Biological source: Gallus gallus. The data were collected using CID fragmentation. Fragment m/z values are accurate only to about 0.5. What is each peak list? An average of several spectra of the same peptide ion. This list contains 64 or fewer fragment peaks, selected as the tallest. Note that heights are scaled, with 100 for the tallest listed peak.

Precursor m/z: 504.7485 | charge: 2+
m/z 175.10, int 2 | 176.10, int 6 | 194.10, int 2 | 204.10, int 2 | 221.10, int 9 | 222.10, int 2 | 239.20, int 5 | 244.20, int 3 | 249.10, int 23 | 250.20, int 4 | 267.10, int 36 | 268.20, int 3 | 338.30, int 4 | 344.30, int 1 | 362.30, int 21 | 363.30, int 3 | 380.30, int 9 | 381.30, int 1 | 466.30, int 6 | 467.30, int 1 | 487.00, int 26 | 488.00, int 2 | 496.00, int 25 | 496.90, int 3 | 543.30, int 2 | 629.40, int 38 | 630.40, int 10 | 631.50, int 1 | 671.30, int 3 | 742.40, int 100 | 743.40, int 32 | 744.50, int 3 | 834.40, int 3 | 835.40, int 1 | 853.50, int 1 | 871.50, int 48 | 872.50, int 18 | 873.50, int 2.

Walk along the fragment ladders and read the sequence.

The neutral mass of the precursor (m/z 504.7485, 2+) is 1007.482 Da.

y ions: C-terminus first, starting mass water plus a proton (19.018):
y2 338.30: +319.28 = a gap (could be R + Y, in either order)
y3 466.30: +128.00 = K/Q
y4 629.40: +163.10 = Y
y5 742.40: +113.00 = L/I
y6 871.50: +129.10 = E
Spacing between the final y ion and MH+: 136.99 = H

b series from the N-terminal end, starting value H+ (1.007):
b2 267.10: +266.09 = a gap (could be C + Y, or E + H, in either order)
b3 380.30: +113.20 = L/I
b4 543.30: +163.00 = Y
b5 671.30: +128.00 = K/Q
b6 834.40: +163.10 = Y
Interval from the last b ion to the full peptide (MH+ less H2O): 156.08 = R

The match is HEIYQYR (calculated mass 1007.482 Da). The steps do not tell L from I or K from Q, so the letters chosen there are not shown by the ladders.

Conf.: 99%
Fragment assignments: y5 (742.40); y6 (871.50); y4 (629.40); b2 (267.10); y5 M+1 (743.40); parent-H2O(2+) (496.00); b2-H2O (249.10); b3-H2O (362.30); y6 M+1 (872.50); y4 M+1 (630.40); b3 (380.30); y3 (466.30); a2 (239.20); y2 (338.30); b3-H2O M+1 (363.30); b6 (834.40); b5 (671.30); b4 (543.30); b3 M+1 (381.30); y6-H2O (853.50); b6 M+1 (835.40); y3 M+1 (467.30)